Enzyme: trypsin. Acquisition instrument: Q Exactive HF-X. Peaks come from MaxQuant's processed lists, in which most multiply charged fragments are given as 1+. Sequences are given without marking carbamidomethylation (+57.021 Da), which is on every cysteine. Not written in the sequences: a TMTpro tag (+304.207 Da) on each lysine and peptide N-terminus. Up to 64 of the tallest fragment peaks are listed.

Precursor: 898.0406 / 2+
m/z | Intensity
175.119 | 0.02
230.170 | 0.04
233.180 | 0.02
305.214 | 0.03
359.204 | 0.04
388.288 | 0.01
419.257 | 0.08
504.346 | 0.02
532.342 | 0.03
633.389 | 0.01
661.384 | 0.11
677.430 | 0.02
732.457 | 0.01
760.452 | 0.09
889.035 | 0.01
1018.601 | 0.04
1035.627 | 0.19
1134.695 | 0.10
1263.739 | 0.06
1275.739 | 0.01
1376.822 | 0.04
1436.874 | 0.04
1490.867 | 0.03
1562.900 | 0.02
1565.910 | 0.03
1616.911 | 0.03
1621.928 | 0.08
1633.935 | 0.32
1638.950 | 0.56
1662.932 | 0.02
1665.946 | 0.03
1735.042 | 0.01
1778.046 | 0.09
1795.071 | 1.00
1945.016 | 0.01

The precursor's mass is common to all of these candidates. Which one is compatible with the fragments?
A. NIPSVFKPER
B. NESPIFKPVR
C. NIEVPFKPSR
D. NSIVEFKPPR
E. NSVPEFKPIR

C. Ion types: b and y; matched: 5 for A, 4 for B, 11 for C, 3 for D and 3 for E.

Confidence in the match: almost certain
Explained peaks: 175.119 y1+ +R | 359.204 y3+ +PS | 1035.627 y6+ +PFK | 1134.695 y7+ +V | 1263.739 y8+ +E | 1376.822 y9+ +I | 419.257 b1+ +N | 532.342 b2+ +I | 661.384 b3+ +E | 760.452 b4+ +V | 1436.874 b7+ +PFK | 1018.601 y6-NH3+ | 504.346 a2+ | 633.389 a3+ | 732.457 a4+ | 889.035 parent-H2O++ | 1795.071 parent+ | 677.430 int(PFK) | 305.214 cleaved tag